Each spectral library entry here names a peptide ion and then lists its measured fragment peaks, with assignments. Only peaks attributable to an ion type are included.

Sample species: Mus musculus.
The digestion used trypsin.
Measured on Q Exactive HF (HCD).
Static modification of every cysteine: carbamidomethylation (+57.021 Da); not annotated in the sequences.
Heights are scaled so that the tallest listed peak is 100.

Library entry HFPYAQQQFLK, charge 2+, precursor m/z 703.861
mz: 120.081, intensity: 22, assignment: imm(F)
mz: 129.102, intensity: 29, assignment: y1-H2O
mz: 130.086, intensity: 11, assignment: y1-NH3
mz: 136.075, intensity: 25, assignment: imm(Y)
mz: 147.112, intensity: 23, assignment: y1
mz: 200.103, intensity: 2, assignment: internal AQ
mz: 217.134, intensity: 5, assignment: internal FP-CO
mz: 233.127, intensity: 9, assignment: internal PY-CO
mz: 245.127, intensity: 2, assignment: internal FP
mz: 257.139, intensity: 100, assignment: a2
mz: 260.196, intensity: 3, assignment: y2
mz: 261.123, intensity: 7, assignment: internal PY
mz: 285.133, intensity: 80, assignment: b2
mz: 332.157, intensity: 6, assignment: internal PYA
mz: 460.216, intensity: 8, assignment: internal PYAQ
mz: 588.276, intensity: 8, assignment: internal PYAQQ
mz: 663.380, intensity: 3, assignment: y5
mz: 716.336, intensity: 6, assignment: internal PYAQQQ
mz: 791.437, intensity: 3, assignment: y6
mz: 862.473, intensity: 9, assignment: y7
mz: 1025.533, intensity: 6, assignment: y8
mz: 1122.588, intensity: 49, assignment: y9
Probability: 99%

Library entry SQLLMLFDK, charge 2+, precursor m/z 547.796
mz: 120.081, intensity: 100, assignment: imm(F)
mz: 129.102, intensity: 91, assignment: y1-H2O
mz: 130.086, intensity: 60, assignment: y1-NH3
mz: 147.112, intensity: 69, assignment: y1
mz: 199.070, intensity: 16, assignment: b2-NH3
mz: 216.097, intensity: 93, assignment: b2
mz: 262.139, intensity: 30, assignment: y2
mz: 329.182, intensity: 15, assignment: b3
mz: 358.214, intensity: 22, assignment: internal LLM
mz: 409.206, intensity: 40, assignment: y3
mz: 522.289, intensity: 23, assignment: y4
mz: 653.330, intensity: 25, assignment: y5
mz: 766.411, intensity: 22, assignment: y6
mz: 879.496, intensity: 26, assignment: y7
Probability: 99%

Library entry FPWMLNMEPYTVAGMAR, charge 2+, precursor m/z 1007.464
mz: 120.081, intensity: 94, assignment: imm(F)
mz: 136.076, intensity: 18, assignment: imm(Y)
mz: 159.091, intensity: 49, assignment: imm(W)
mz: 175.118, intensity: 42, assignment: y1
mz: 217.133, intensity: 30, assignment: a2
mz: 245.127, intensity: 32, assignment: b2
mz: 415.178, intensity: 39, assignment: internal PWM
mz: 431.208, intensity: 42, assignment: b3
mz: 562.249, intensity: 17, assignment: b4
mz: 965.484, intensity: 100, assignment: y9
mz: 1094.523, intensity: 39, assignment: y10
mz: 1225.568, intensity: 32, assignment: y11
mz: 1339.608, intensity: 53, assignment: y12
mz: 1452.693, intensity: 47, assignment: y13
mz: 1583.738, intensity: 32, assignment: y14
mz: 1769.808, intensity: 16, assignment: y15
Probability: 99%